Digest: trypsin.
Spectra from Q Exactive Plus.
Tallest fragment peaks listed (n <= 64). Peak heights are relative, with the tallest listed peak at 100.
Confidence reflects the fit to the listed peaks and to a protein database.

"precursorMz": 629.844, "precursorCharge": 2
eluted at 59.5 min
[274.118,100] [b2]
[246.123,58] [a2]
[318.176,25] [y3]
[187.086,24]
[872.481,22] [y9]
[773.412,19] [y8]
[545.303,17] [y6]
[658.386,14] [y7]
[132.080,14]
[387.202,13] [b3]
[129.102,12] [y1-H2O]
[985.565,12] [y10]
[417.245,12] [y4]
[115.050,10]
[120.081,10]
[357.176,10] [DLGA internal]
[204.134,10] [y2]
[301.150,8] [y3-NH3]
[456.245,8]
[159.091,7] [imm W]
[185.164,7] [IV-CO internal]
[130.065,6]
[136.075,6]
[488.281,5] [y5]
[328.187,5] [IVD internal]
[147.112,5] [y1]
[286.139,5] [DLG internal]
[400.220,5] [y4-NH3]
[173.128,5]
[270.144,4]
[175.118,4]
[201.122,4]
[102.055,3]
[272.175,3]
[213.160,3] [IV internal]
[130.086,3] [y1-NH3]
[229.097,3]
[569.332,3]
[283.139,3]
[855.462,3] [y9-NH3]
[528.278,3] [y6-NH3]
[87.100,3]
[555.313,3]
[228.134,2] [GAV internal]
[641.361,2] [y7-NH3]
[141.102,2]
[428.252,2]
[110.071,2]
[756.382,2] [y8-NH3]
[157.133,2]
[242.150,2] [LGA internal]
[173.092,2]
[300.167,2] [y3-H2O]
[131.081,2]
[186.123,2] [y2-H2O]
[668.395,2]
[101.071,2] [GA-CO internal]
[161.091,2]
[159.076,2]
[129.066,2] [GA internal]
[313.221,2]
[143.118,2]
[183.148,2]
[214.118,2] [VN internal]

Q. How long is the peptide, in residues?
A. The peptide is 12 residues long.

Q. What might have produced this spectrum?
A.
* SWIVDLGAVNGK - 99%

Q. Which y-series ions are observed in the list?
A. y1, y2, y3, y4, y5, y6, y7, y8, y9 and y10.

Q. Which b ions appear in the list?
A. b2 and b3.

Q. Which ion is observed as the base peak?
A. mz=274.118; ion=b2; description=the first 2 residues (SW), charge 1+

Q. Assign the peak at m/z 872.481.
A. m/z 872.481 = y9; the last 9 residues (VDLGAVNGK), charge 1+.